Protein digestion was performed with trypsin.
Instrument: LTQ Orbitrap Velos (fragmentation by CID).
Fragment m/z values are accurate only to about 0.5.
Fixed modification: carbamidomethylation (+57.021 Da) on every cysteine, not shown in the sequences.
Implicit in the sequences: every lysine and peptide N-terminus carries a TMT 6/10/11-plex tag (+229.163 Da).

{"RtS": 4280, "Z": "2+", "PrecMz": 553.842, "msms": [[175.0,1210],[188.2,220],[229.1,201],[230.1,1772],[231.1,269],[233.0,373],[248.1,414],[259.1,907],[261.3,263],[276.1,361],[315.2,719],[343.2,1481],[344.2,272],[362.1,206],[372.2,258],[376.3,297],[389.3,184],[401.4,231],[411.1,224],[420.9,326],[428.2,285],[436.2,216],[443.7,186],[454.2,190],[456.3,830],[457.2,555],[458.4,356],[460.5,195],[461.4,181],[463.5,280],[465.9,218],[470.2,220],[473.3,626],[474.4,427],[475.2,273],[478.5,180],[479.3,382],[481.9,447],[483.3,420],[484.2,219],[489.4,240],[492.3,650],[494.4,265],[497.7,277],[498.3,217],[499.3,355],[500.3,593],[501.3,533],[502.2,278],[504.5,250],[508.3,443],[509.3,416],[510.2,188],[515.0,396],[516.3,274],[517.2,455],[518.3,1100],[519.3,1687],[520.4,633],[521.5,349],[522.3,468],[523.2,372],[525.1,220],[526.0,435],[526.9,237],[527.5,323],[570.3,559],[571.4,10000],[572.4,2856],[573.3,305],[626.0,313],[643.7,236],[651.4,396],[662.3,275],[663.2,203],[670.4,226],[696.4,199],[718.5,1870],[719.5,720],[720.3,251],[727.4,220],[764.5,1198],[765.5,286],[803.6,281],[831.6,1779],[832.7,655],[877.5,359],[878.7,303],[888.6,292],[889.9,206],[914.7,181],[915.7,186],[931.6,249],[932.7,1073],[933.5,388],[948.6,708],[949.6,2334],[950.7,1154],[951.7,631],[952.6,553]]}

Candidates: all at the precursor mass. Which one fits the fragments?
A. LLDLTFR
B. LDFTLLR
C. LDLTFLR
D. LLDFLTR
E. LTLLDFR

D, that is, LLDFLTR.

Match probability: 0.98
Fragment assignments: 175.0 y1, 276.1 y2, 389.3 y3, 651.4 y5, 764.5 y6, 343.2 b1, 456.3 b2, 571.4 b3, 718.5 b4, 831.6 b5, 932.7 b6, 259.1 y2-NH3, 518.3 y4-H2O, 519.3 y4-NH3, 315.2 a1, 520.4 y4-NH3+i, 572.4 b3+i, 719.5 b4+i, 765.5 y6+i, 832.7 b5+i, 933.5 b6+i